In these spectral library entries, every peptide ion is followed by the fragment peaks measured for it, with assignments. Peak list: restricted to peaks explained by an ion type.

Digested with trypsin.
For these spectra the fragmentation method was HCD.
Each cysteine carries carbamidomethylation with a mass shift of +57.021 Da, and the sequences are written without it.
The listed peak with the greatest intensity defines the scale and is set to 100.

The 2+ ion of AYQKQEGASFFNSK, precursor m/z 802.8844
207.113 100 a2
234.144 49 y2
235.108 30 b2
348.185 56 y3
495.253 45 y4
621.806 28 y11^2
986.451 41 y9
Reliability: 90%